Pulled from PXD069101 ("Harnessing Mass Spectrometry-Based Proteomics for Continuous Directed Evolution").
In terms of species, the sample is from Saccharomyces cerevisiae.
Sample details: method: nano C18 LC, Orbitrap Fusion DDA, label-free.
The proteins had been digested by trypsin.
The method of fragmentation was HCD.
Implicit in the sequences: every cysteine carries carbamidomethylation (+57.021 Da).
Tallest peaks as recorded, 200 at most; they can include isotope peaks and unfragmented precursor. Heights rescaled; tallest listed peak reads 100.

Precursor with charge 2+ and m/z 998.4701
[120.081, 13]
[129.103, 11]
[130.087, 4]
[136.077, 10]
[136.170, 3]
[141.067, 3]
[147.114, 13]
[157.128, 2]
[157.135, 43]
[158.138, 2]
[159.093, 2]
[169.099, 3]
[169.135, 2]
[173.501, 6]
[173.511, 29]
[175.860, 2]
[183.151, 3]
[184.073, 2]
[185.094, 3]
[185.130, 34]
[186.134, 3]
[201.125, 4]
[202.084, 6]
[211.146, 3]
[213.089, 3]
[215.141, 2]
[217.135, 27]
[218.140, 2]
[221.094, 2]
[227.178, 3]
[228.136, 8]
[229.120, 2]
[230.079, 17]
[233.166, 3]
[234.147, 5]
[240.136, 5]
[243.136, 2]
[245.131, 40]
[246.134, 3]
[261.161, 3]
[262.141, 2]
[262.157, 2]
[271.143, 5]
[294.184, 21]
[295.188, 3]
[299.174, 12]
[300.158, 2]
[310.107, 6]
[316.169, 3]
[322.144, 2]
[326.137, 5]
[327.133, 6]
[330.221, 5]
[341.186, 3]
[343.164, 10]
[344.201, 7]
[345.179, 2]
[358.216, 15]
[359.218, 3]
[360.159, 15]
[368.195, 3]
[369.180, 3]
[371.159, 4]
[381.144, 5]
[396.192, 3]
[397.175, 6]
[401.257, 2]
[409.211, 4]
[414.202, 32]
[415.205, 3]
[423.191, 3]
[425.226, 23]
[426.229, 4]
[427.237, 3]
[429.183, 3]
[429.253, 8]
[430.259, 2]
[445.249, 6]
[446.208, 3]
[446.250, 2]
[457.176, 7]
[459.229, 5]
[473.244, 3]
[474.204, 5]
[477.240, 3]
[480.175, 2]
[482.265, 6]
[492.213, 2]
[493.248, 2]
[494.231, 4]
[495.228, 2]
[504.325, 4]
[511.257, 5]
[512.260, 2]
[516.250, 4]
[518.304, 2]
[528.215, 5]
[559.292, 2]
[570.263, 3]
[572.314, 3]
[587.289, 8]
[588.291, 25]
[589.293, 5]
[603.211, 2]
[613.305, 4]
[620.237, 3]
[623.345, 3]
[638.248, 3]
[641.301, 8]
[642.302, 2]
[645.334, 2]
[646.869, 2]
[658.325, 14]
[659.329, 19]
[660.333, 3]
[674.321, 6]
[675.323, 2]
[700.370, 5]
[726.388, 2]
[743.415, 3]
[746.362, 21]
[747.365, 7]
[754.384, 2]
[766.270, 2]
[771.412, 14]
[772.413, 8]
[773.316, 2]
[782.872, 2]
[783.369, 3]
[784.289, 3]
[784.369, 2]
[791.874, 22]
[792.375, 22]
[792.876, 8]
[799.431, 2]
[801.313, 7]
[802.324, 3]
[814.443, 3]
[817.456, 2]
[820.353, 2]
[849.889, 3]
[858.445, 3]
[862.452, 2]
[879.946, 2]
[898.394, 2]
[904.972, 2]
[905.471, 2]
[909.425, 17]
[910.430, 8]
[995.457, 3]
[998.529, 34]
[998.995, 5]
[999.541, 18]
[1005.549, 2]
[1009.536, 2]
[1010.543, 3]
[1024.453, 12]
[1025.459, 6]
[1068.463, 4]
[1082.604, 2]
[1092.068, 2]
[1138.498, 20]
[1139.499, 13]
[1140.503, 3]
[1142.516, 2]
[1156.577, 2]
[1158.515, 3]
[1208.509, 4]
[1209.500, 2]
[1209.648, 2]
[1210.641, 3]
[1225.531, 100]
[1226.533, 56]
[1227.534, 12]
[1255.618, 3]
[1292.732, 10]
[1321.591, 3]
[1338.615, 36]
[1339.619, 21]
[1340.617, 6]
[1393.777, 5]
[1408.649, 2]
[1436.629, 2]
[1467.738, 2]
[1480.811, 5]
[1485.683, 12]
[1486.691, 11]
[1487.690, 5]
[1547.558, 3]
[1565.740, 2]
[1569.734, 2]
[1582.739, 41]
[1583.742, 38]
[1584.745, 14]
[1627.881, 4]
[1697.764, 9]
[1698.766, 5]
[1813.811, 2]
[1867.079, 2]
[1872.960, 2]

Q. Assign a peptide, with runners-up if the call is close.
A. ALNDPFISNDYSAYMFK (0.99)

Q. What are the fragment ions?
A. [(147.11, "y1"), (294.18, "y2"), (425.23, "y3"), (588.29, "y4"), (659.33, "y5"), (746.36, "y6"), (909.43, "y7"), (1024.45, "y8"), (1138.50, "y9"), (1225.53, "y10"), (1338.62, "y11"), (1485.68, "y12"), (1582.74, "y13"), (791.87, "y13++"), (1697.76, "y14"), (185.13, "b2"), (299.17, "b3"), (414.20, "b4"), (511.26, "b5"), (658.33, "b6"), (771.41, "b7"), (858.45, "b8"), (1408.65, "b13"), (129.10, "y1-H2O"), (130.09, "y1-NH3"), (1208.51, "y10-NH3"), (1321.59, "y11-NH3"), (782.87, "y13-H2O++"), (396.19, "b4-H2O"), (397.18, "b4-NH3"), (493.25, "b5-H2O"), (494.23, "b5-NH3"), (641.30, "b6-NH3"), (754.38, "b7-NH3"), (157.14, "a2"), (743.42, "a7"), (184.07, "internal SN-H2O"), (185.09, "internal DP-CO"), (201.13, "internal IS"), (202.08, "internal SN"), (213.09, "internal DP"), (217.14, "internal PF-CO"), (228.14, "internal LN"), (230.08, "internal ND"), (233.17, "internal FI-CO"), (245.13, "internal PF"), (261.16, "internal FI"), (322.14, "internal YSA"), (327.13, "internal NDP"), (343.16, "internal LND"), (358.22, "internal PFI"), (360.16, "internal DPF"), (445.25, "internal PFIS"), (473.24, "internal DPFI"), (474.20, "internal NDPF"), (480.18, "internal SNDY"), (559.29, "internal PFISN"), (674.32, "internal PFISND"), (120.08, "immonium F"), (136.08, "immonium Y"), (158.14, "a2 13C"), (186.13, "b2 13C"), (218.14, "internal PF-CO 13C"), (246.13, "internal PF 13C"), (295.19, "y2 13C"), (359.22, "internal PFI 13C"), (415.21, "b4 13C"), (426.23, "y3 13C"), (446.25, "internal PFIS 13C"), (512.26, "b5 13C"), (589.29, "y4 13C"), (642.30, "b6-NH3 13C"), (660.33, "y5 13C"), (675.32, "internal PFISND 13C"), (747.37, "y6 13C"), (772.41, "b7 13C"), (783.37, "y13-H2O++ 13C"), (792.38, "y13++ 13C"), (792.88, "y13++ 13C2"), (910.43, "y7 13C"), (1025.46, "y8 13C"), (1139.50, "y9 13C"), (1140.50, "y9 13C2"), (1226.53, "y10 13C"), (1227.53, "y10 13C2"), (1339.62, "y11 13C"), (1340.62, "y11 13C2"), (1486.69, "y12 13C"), (1487.69, "y12 13C2"), (1583.74, "y13 13C"), (1584.75, "y13 13C2"), (1698.77, "y14 13C")]

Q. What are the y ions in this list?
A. y1, y2, y3, y4, y5, y6, y7, y8, y9, y10, y11, y12, y13 and y14.

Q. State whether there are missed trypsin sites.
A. There are none.

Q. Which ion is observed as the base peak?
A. The ion at m/z 1225.531 is y10, corresponding to the last 10 residues (SNDYSAYMFK), charge 1+.